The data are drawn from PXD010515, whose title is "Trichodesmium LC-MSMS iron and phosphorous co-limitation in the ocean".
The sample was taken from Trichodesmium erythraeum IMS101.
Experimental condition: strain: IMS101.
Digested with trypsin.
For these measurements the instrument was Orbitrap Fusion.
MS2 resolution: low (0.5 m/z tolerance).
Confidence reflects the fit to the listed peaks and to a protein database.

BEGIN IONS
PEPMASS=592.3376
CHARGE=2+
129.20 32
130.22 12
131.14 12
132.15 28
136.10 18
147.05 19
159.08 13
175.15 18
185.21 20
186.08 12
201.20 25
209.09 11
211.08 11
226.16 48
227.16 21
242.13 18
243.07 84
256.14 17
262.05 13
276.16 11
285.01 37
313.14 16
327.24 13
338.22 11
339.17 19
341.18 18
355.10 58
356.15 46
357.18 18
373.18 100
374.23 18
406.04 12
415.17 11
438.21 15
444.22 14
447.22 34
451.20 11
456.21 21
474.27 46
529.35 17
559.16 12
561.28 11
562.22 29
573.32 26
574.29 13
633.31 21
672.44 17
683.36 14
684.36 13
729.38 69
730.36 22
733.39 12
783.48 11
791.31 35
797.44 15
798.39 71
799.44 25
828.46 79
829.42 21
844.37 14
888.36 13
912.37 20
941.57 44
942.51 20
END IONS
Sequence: NQIVGVVTPEK
ID confidence: 0.99
Monoisotopic mass: 1182.6608 Da; Share of listed intensity explained: 41%; Backbone bonds with an ion: 9 of 10; Observed mass: 1182.661 Da; Residues the ladder does not order: N1-Q2
Peak assignments: {"y1": 147.05, "b2": 243.07, "y2": 276.16, "b3-H2O": 338.22, "b3-NH3": 339.17, "y3": 373.18, "y3 iso1": 374.23, "b4-NH3": 438.21, "y4-H2O": 456.21, "y4": 474.27, "y5": 573.32, "y5 iso1": 574.29, "y6": 672.44, "y7": 729.38, "y7 iso1": 730.36, "a8": 783.48, "y8": 828.46, "y8 iso1": 829.42, "y9": 941.57, "y9 iso1": 942.51}